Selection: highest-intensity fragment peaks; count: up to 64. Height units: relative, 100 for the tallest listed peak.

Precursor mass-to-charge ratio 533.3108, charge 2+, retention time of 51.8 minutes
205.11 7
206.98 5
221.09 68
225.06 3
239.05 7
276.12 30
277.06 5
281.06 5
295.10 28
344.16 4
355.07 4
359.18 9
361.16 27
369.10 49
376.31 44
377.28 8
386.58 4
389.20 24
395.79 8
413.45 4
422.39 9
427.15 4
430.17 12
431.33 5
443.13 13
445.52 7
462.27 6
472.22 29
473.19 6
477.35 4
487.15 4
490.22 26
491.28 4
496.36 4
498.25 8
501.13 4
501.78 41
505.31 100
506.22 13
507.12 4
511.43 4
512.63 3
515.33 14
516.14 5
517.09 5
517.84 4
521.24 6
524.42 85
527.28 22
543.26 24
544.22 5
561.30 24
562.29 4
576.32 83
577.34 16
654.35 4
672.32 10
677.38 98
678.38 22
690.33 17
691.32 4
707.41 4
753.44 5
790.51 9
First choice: FGALTAEK(tmt)
Confidence: 99%
Monoisotopic mass: 1064.6069 Da | Intensity explained: 66% | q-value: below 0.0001 | Source protein: Acyl-protein thioesterase 2 (LYPLA2, O95372) | Position in protein: 183-190 | Stretches of unproven order: F1-G2
Assignments:
ion	m/z
b2	205.11
b3	276.12
y1-NH3	359.18
a4	361.16
y1	376.31
y1 13C	377.28
b4	389.20
y5++	395.79
a5	462.27
b5-H2O	472.22
b5-H2O 13C	473.19
b5	490.22
b5 13C	491.28
y2	505.31
y2 13C	506.22
precursor-H2O++	524.42
b6-H2O	543.26
b6-H2O 13C	544.22
b6	561.30
b6 13C	562.29
y3	576.32
y3 13C	577.34
b7-H2O	672.32
y4	677.38
y4 13C	678.38
b7	690.33
b7 13C	691.32
y5	790.51

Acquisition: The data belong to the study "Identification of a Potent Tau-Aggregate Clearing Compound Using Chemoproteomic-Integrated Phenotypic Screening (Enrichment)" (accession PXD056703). Source organism: Homo sapiens. Experimental condition: strain: SH-SY5Y; material: cell lysate; extract: streptavidin enrichment of probe-labelled proteins. The proteins had been digested by trypsin. How were the spectra acquired? On Orbitrap Fusion Lumos, using CID. Fragments were measured at unit resolution, so match them within 0.5 m/z.